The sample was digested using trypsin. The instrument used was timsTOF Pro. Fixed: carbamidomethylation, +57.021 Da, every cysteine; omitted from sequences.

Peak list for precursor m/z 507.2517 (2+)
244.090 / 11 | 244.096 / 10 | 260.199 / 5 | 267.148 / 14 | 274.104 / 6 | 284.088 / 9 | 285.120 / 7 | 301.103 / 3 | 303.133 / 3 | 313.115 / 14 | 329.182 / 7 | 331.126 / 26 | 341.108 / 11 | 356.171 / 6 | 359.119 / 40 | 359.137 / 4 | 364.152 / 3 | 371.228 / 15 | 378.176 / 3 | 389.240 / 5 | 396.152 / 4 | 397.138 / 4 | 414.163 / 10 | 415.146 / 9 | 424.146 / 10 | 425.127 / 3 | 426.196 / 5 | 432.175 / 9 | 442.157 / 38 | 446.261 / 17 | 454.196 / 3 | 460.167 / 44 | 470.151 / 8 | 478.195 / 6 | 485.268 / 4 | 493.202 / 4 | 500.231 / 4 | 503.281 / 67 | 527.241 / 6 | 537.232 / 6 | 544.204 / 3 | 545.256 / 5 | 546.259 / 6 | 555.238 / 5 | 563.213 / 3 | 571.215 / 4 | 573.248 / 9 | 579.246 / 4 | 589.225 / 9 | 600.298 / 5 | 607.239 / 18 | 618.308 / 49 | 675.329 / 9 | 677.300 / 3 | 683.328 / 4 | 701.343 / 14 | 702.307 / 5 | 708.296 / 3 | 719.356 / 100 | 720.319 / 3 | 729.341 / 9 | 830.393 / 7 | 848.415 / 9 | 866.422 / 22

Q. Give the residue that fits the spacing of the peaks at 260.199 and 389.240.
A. The gap comes to 129.041. The residue that fits is glutamate (E), residue mass 129.043.

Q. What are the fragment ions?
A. 719.36 y7, 503.28 y5, 618.31 y6, 359.12 internal DGGE, 331.13 internal TDGG, 866.42 y8, 446.26 y4, 371.23 y3-18, 267.15 a2, 701.34 y7-18, 848.42 y8-18, 274.10 internal TDG, 260.20 y2, 389.24 y3, 600.30 y6-18, 493.20 b4-18, 485.27 y5-18, 364.15 internal FTD

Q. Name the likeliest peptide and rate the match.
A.
  FFTDGGEIK - 99%

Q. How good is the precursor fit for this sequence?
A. The calculated value is m/z 507.2506, and the resulting error is +2.3 ppm.